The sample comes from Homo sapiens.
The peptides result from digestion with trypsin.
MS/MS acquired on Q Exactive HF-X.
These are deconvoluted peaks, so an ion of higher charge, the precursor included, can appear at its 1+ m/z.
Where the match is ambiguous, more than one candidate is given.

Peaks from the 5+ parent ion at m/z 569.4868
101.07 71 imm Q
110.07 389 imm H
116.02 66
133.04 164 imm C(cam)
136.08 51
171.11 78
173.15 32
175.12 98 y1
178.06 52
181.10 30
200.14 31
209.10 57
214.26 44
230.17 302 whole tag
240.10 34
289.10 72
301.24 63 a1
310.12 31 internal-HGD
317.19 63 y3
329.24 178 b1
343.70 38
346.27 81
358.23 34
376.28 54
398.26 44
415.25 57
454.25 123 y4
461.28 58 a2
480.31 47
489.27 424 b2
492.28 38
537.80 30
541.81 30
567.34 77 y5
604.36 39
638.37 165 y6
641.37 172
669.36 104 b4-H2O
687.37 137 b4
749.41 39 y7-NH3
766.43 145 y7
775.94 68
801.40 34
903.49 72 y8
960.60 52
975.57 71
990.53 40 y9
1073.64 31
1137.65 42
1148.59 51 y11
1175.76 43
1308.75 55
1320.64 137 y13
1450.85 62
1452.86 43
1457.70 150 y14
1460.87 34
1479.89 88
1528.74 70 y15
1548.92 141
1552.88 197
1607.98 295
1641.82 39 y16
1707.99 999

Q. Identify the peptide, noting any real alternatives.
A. {"(+229.16)-VC(+57.02)PTC(+57.02)QQVLAHGDASSHQALHAAR": "99%"}

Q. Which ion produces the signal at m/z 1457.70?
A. The signal at m/z 1457.70 is annotated y14: the last 14 residues (HGDASSHQALHAAR), charge 1+.

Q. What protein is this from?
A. E3 ubiquitin-protein ligase ZNF598 (ZNF598, Q86UK7), residues 866 to 889.

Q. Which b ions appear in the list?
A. b1, b2 and b4.